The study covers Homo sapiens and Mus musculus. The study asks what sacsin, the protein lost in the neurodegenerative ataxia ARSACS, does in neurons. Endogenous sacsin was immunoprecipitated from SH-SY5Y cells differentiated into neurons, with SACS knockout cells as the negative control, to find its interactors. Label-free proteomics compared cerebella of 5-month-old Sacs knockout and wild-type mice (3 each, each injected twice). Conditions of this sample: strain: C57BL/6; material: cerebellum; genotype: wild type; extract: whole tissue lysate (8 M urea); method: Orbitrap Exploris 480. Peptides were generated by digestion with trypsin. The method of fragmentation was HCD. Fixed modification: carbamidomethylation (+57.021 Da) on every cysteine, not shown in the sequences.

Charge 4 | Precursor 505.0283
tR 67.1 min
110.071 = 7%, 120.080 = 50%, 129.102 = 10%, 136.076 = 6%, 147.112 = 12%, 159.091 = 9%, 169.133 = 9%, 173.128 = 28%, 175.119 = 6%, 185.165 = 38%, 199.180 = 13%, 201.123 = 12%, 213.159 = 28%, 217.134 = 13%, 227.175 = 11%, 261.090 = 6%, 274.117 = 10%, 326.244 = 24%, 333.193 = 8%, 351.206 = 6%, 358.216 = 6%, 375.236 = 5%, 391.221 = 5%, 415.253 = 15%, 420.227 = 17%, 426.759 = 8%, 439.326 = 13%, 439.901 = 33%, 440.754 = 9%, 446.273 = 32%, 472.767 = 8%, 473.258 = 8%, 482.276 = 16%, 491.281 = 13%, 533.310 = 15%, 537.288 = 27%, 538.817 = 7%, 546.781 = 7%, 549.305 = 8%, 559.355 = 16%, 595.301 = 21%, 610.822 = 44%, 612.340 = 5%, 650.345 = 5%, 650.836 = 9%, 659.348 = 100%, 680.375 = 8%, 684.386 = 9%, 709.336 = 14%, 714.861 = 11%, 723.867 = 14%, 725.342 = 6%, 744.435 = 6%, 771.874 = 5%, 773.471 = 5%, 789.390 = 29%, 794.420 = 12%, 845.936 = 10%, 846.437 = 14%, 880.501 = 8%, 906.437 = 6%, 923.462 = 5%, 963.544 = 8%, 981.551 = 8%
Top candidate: KLFHGTPVTIENFLSWK - 0.99
Formula: C97H145N23O24; Monoisotopic mass: 2016.0833 Da; Precursor mass error: +0.4 ppm; Cleavages seen: 11 of 16; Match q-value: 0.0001; Taxon: Mus musculus; Measured neutral mass: 2016.084 Da; Residues whose order the peaks leave open: K1-T6
Ions assigned:
110.071 = 7% [immonium H], 120.080 = 50% [immonium F], 129.102 = 10% [y1-H2O], 136.076 = 6% [?], 147.112 = 12% [y1], 159.091 = 9% [immonium W], 169.133 = 9% [?], 173.128 = 28% [?], 175.119 = 6% [?], 185.165 = 38% [?], 199.180 = 13% [?], 201.123 = 12% [?], 213.159 = 28% [?], 217.134 = 13% [?], 227.175 = 11% [?], 261.090 = 6% [?], 274.117 = 10% [?], 326.244 = 24% [?], 333.193 = 8% [y2], 351.206 = 6% [?], 358.216 = 6% [?], 375.236 = 5% [?], 391.221 = 5% [b7++], 415.253 = 15% [?], 420.227 = 17% [y3], 426.759 = 8% [?], 439.326 = 13% [?], 439.901 = 33% [?], 440.754 = 9% [b8++], 446.273 = 32% [?], 472.767 = 8% [?], 473.258 = 8% [?], 482.276 = 16% [b9-H2O++], 491.281 = 13% [b9++], 533.310 = 15% [y4], 537.288 = 27% [?], 538.817 = 7% [b10-H2O++], 546.781 = 7% [?], 549.305 = 8% [?], 559.355 = 16% [?], 595.301 = 21% [?], 610.822 = 44% [?], 612.340 = 5% [b11++], 650.345 = 5% [?], 650.836 = 9% [?], 659.348 = 100% [?], 680.375 = 8% [y5], 684.386 = 9% [b6], 709.336 = 14% [?], 714.861 = 11% [?], 723.867 = 14% [?], 725.342 = 6% [?], 744.435 = 6% [?], 771.874 = 5% [?], 773.471 = 5% [?], 789.390 = 29% [?], 794.420 = 12% [y6], 845.936 = 10% [?], 846.437 = 14% [?], 880.501 = 8% [b8], 906.437 = 6% [y7-NH3], 923.462 = 5% [y7], 963.544 = 8% [b9-H2O], 981.551 = 8% [b9]